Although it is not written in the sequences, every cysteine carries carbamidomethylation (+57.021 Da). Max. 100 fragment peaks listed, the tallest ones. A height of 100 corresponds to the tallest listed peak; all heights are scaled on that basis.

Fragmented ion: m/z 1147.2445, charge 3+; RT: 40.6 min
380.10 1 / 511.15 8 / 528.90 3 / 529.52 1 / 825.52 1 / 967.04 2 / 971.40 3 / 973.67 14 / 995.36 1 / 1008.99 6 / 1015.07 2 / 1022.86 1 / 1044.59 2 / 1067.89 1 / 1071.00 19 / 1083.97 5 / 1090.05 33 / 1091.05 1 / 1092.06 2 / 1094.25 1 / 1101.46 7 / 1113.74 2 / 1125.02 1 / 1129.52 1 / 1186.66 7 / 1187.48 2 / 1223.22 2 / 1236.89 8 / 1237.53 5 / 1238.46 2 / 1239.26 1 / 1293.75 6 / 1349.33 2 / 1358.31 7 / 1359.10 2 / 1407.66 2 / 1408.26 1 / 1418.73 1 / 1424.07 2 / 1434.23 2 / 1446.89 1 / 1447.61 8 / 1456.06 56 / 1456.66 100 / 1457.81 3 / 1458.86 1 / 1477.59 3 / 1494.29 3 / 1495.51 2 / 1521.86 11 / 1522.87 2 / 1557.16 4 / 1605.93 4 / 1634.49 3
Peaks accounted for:
b6-H2O	511.15
b6	528.90
y17²⁺	973.67
y30³⁺	1071.00
y31³⁺	1090.05
y20²⁺	1101.46
y22²⁺	1186.66
y23²⁺	1236.89
y24²⁺	1293.75
y25²⁺	1358.31
y26²⁺	1407.66
y27²⁺	1456.66
y12	1477.59
b16	1494.29
y28²⁺	1521.86
y29²⁺	1557.16
y30²⁺	1605.93
y31²⁺	1634.49
Best hit: TAGPAMPVEITGLNAAPQAGDHFVVFEDEKTAR [0.99]
Modified residues: none; Molecular formula: C151H235N41O49S; Calculated mass: 3438.6878 Da; Error: +6.9 ppm; Explained intensity: 65%; Cleavages seen: 13 of 32; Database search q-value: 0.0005; From protein: Translation initiation factor IF-2 (infB, A0A2T5IKA0); Order taken from the database: T1-A2, G12-L13, N14-A16, P17-D21, H22-R33

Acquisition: This one is from Trichococcus patagoniensis. Sample details: strain: DSM 18806T; material: cells; treatment: growth at 30 °C; extract: French press lysate, in-gel tryptic digest; fraction: gel slice a. Protease: trypsin. MS instrument: LTQ Orbitrap | fragmentation: CID. Fragment masses are of low resolution, good to about 0.5 m/z.